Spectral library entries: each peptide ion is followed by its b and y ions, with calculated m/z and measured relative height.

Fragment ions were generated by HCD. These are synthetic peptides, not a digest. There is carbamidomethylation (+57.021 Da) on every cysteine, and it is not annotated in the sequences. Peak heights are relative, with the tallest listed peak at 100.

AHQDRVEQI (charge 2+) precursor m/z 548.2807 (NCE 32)
132.102, int 4.0 y1
209.103, int 80.0 b2
260.160, int 4.0 y2
304.649, int 3.0 b5++
337.162, int 8.0 b3
354.183, int 3.0 b6++
418.704, int 13.0 b7++
452.189, int 3.0 b4
482.733, int 21.0 b8++
512.762, int 40.0 y8++
608.290, int 4.0 b5
644.373, int 5.0 y5
707.358, int 3.0 b6
759.400, int 21.0 y6
836.401, int 19.0 b7
887.458, int 100.0 y7
964.460, int 7.0 b8

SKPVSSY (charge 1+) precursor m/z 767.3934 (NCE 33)
182.081, int 15.0 y1
216.134, int 11.0 b2
269.113, int 7.0 y2
313.187, int 3.0 b3
356.145, int 21.0 y3
412.255, int 7.0 b4
455.214, int 3.0 y4
499.287, int 7.0 b5
552.266, int 100.0 y5
586.320, int 4.0 b6
680.361, int 2.0 y6

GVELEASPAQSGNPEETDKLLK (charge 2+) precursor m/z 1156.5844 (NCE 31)
147.113, int 11.1 y1
157.097, int 25.9 b2
260.197, int 7.4 y2
286.140, int 55.6 b3
373.281, int 14.8 y3
399.224, int 25.9 b4
501.376, int 14.8 y4
528.266, int 18.5 b5
599.304, int 22.2 b6
616.403, int 11.1 y5
686.336, int 25.9 b7
717.451, int 11.1 y6
813.920, int 40.7 y15++
846.493, int 14.8 y7
857.436, int 29.6 y16++
892.955, int 11.1 y17++
957.476, int 11.1 y18++
982.484, int 7.4 b10
1026.990, int 7.4 b20++
1072.589, int 48.1 y9
1078.540, int 11.1 y20++
1243.653, int 22.2 y11
1330.685, int 33.3 y12
1529.781, int 11.1 y14
1626.833, int 100.0 y15
1713.865, int 25.9 y16
1784.902, int 14.8 y17

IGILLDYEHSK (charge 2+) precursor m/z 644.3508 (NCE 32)
147.113, int 3.0 y1
171.113, int 21.0 b2
234.145, int 9.0 y2
284.197, int 76.0 b3
371.204, int 29.0 y3
397.281, int 20.0 b4
446.214, int 4.0 y7++
500.246, int 10.0 y4
502.756, int 14.0 y8++
510.365, int 1.0 b5
559.298, int 6.0 y9++
587.809, int 9.0 y10++
663.310, int 31.0 y5
778.337, int 70.0 y6
891.421, int 100.0 y7
1004.505, int 81.0 y8
1054.557, int 1.0 b9
1117.589, int 7.0 y9
1141.589, int 1.0 b10
1174.610, int 29.0 y10